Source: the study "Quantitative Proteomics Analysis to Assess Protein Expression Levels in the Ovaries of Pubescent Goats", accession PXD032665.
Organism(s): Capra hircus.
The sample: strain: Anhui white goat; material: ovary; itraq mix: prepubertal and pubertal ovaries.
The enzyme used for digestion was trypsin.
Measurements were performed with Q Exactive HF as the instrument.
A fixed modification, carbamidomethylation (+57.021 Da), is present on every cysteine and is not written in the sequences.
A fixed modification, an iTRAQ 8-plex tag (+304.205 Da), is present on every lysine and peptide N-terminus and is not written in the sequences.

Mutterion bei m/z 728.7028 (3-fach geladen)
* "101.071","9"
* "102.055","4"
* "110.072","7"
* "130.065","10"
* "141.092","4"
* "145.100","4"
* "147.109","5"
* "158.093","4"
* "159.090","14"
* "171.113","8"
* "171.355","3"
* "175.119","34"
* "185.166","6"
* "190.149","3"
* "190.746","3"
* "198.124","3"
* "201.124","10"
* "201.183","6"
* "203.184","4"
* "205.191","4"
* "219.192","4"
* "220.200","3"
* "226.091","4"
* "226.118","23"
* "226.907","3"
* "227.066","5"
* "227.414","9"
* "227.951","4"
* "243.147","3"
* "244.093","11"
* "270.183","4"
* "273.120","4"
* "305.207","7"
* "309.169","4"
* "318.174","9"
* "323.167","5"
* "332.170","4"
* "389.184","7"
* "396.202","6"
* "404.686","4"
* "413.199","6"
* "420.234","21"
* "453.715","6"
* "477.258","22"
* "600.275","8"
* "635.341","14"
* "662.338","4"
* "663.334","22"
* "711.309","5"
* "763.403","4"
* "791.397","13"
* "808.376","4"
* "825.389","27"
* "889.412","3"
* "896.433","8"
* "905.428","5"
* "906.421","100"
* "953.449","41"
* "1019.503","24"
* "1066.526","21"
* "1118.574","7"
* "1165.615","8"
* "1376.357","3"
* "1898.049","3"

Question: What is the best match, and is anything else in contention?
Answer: DGWQDIVIGAPQYFDR
Est. probability: 99%

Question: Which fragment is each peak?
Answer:
175.12,y1
600.28,y4
825.39,y6
413.20,y6(2+)
896.43,y7
953.45,y8
1066.53,y9
1165.62,y10
420.23,b1
477.26,b2
663.33,b3
791.40,b4
906.42,b5
1019.50,b6
1118.57,b7
158.09,y1-NH3
273.12,y2-NH3
711.31,y5-NH3
404.69,y6-NH3(2+)
889.41,b5-NH3
635.34,a3
763.40,a4
171.11,int(IG)
198.12,int(PQ-CO)
226.12,int(PQ)
244.09,int(QD)
270.18,int(VIG)
389.18,int(PQY)
101.07,imm Q
159.09,imm W

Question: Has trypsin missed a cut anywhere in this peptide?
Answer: None present.

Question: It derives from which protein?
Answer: Integrin alpha-2 domain-containing protein (A0A8C2NJ40), residues 367 to 382; it is shared, with other genes numbering 6.

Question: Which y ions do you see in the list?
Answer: y1, y4, y6, y7, y8, y9 and y10.

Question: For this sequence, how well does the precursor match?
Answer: Calc. m/z 728.7058, error -4.0 ppm.